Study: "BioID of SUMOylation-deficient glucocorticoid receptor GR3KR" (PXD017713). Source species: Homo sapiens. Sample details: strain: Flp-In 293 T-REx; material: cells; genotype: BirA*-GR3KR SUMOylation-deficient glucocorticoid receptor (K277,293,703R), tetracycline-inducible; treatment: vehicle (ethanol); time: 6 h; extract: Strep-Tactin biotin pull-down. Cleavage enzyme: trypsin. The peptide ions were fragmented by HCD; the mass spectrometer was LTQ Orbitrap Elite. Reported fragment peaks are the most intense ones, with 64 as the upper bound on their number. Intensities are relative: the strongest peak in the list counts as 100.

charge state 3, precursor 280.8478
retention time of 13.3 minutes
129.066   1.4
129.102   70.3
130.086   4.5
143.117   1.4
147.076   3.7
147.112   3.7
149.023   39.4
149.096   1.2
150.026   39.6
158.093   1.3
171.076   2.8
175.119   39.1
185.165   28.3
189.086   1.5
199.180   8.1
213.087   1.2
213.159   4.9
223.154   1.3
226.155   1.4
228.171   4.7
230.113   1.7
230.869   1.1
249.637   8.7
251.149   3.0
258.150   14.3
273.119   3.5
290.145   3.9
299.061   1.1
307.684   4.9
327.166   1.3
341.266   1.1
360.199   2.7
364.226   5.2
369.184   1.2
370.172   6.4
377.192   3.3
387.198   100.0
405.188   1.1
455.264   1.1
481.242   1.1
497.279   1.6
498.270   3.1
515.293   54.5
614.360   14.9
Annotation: 158.093 y1-NH3, 175.119 y1, 185.165 int(LV-CO), 199.180 a2, 213.087 int(PD), 213.159 int(LV), 226.155 int(KP), 228.171 int(VK), 249.637 y4-NH3++, 258.150 y4++, 273.119 y2-NH3, 290.145 y2, 307.684 y5++, 364.226 y6++, 369.184 y3-H2O, 370.172 y3-NH3, 387.198 y3, 497.279 y4-H2O, 498.270 y4-NH3, 515.293 y4, 614.360 y5
What it could be:
  ILVKPDR (prob. 0.99)
Calculated mass: 839.5229 Da
Error: -1.6 ppm
Cleavages seen: 6 of 6
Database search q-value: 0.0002
Source protein: Large ribosomal subunit protein uL11m (MRPL11, Q9Y3B7)
Position in protein: 70-76
Species: Homo sapiens
Order taken from the database: none